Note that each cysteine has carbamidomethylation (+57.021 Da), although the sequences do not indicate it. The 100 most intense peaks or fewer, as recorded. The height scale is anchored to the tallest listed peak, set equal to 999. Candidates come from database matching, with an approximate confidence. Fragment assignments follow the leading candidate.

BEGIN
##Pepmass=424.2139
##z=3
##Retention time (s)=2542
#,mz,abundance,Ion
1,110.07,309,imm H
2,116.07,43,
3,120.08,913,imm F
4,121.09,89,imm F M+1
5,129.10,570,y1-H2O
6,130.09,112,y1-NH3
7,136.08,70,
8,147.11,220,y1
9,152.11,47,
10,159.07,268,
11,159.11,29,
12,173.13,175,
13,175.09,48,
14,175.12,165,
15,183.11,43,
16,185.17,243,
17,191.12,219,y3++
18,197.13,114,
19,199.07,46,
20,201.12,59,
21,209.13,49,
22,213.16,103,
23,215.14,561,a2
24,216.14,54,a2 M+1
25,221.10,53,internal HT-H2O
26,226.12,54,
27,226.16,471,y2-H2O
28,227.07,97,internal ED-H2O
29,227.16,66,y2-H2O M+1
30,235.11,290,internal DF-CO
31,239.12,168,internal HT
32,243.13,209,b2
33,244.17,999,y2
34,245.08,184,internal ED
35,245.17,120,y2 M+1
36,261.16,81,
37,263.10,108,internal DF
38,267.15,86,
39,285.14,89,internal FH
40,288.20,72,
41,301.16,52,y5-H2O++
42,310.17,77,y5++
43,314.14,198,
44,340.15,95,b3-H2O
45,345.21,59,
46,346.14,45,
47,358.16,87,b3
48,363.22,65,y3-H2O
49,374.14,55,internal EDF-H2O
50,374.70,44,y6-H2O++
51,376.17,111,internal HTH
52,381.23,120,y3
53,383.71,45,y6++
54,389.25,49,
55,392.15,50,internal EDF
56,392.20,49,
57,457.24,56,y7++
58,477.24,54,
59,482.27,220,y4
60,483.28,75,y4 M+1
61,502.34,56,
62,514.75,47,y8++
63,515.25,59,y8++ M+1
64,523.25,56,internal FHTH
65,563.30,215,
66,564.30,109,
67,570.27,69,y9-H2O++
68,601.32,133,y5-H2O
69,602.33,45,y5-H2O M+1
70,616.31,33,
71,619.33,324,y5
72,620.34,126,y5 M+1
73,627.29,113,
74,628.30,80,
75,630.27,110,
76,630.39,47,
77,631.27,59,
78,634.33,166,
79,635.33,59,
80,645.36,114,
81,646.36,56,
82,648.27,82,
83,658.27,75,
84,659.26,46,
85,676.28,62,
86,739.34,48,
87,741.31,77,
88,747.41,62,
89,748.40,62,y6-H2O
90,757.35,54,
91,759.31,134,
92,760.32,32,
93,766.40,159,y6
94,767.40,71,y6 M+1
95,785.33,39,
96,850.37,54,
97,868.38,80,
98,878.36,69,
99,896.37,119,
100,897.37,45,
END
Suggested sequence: LEDFFHTHPK
Reliability: 0.99
Alternative assignments: none
Calculated monoisotopic mass: 1269.6142 Da; Precursor error: +4.4 ppm; Intensity explained: 64%; Protein: Medium-chain acyl-CoA ligase ACSF2, mitochondrial (ACSF2, Q96CM8); Protein positions: 525-534; Residues whose order the peaks leave open: L1-E2

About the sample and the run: Sampled organism(s): Homo sapiens. The spectra were recorded with HCD fragmentation.